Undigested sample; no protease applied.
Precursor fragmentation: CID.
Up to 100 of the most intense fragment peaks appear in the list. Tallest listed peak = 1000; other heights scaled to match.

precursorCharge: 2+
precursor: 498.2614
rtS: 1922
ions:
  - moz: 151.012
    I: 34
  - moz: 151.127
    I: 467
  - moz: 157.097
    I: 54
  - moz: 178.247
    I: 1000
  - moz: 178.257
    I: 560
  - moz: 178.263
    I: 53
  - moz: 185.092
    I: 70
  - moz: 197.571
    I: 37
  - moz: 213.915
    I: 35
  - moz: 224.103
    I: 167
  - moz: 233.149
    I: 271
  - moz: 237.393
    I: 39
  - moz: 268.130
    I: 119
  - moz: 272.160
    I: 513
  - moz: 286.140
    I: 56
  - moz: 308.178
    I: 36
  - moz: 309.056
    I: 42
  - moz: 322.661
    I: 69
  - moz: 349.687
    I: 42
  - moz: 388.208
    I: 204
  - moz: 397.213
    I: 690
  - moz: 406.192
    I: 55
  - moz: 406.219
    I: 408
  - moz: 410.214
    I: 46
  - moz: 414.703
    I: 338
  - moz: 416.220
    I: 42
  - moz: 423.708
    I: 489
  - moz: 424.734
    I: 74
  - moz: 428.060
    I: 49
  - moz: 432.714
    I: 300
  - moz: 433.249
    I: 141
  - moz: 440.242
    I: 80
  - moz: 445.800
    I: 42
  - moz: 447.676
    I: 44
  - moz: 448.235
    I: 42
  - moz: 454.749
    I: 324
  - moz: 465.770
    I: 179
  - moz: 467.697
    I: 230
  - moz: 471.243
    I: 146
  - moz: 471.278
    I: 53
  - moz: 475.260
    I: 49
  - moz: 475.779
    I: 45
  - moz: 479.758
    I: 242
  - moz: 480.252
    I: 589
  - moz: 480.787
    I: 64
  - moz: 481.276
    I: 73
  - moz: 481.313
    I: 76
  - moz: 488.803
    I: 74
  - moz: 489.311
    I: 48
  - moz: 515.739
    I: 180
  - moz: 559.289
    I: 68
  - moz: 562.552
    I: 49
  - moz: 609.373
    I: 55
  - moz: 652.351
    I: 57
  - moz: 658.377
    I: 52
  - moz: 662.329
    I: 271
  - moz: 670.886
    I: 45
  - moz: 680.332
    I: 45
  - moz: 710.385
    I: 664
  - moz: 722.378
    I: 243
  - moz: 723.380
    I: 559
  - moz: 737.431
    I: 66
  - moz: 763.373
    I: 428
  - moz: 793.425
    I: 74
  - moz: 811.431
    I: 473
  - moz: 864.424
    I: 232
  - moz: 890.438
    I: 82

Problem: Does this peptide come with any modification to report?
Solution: No modification to report.

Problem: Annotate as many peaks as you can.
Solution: 157.097: a(2)+ | 185.092: b(2)+ | 233.149: y(2)+ | 268.130: b(3)-H2O+ | 286.140: b(3)+ | 322.661: b(6)-H2O++ | 397.213: y(7)-H2O++ | 406.219: y(7)++ | 423.708: b(8)-H2O++ | 432.714: b(8)++ | 454.749: y(8)++ | 662.329: b(6)+ | 710.385: y(6)+ | 763.373: b(7)+ | 793.425: y(7)-H2O+ | 811.431: y(7)+ | 864.424: b(8)+

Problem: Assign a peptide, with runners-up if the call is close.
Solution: SPTGRYTTL
Estimated probability: 99%

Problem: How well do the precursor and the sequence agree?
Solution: The theoretical value, m/z 498.2615, yields a relative error of -0.1 ppm.

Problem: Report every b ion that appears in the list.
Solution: b2, b3, b6, b7 and b8.

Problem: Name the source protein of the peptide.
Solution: Phospholipid-transporting ATPase IB (ATP8A2, Q9NTI2), residues 113 to 121; the same sequence is also encoded elsewhere (other genes: 1).